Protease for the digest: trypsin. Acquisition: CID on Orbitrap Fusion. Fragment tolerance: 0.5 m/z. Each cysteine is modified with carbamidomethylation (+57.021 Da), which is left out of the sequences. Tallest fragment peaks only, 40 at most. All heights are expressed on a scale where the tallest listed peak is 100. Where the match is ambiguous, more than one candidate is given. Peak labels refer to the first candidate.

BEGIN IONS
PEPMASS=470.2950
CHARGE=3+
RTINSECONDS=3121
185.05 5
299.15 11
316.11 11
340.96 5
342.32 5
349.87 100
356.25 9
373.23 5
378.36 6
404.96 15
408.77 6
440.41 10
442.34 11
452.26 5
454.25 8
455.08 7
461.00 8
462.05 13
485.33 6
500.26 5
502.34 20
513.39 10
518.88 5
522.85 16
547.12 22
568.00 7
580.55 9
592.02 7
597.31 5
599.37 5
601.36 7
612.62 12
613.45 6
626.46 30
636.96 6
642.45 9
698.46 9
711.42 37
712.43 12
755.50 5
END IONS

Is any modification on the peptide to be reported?
No modification to report.

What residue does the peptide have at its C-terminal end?
R, arginine.

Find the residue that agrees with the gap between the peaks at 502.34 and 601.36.
The two peaks differ by 99.02; this matches valine (V), residue mass 99.07.

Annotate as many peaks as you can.
  349.87 y6^2+
  356.25 b7^2+ or y3-17
  373.23 y3
  404.96 b8^2+ or y8-18^2+
  440.41 a4
  454.25 b9^2+
  485.33 y4-17
  502.34 y4
  592.02 y11^2+
  601.36 y5
  698.46 y6
  711.42 b7
  712.43 b7 iso1

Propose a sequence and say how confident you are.
LLKLDGAPVEVVR (confident, 99%)

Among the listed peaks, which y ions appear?
y3, y4, y5, y6 and y11.